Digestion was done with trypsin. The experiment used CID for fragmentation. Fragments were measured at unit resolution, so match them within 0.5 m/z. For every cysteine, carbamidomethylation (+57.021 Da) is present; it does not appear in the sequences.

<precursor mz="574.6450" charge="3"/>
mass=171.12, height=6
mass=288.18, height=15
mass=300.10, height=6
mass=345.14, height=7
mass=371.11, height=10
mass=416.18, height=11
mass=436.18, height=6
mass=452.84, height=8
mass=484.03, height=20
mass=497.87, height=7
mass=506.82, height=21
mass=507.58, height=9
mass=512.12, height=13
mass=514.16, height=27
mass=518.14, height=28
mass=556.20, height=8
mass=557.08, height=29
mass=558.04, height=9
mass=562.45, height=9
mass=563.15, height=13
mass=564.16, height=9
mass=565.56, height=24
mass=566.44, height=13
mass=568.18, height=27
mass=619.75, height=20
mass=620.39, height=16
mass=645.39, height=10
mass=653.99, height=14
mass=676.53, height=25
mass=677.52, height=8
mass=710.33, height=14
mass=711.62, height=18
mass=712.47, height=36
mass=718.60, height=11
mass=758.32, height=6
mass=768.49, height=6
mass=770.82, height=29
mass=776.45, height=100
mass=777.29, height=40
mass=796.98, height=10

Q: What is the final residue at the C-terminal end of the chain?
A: Arginine [R].

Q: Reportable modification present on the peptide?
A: Modifications to report: none.

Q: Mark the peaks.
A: 288.18 y2+, 710.33 y6+, 562.45 y9++, 619.75 y10++, 676.53 y11++, 776.45 y13++, 518.14 y13+++, 171.12 b2+, 300.10 b3+, 371.11 b4+, 484.03 b5+, 506.82 b9++

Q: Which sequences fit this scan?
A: AVEAIDEQRPIPDIR
Estimated probability: 99%

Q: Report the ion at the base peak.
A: mz=776.45; ion=y13++; description=the last 13 residues (EAIDEQRPIPDIR), charge 2+

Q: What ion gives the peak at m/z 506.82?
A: Peak at m/z 506.82, assigned b9++: the first 9 residues (AVEAIDEQR), charge 2+.

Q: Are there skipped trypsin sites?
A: None.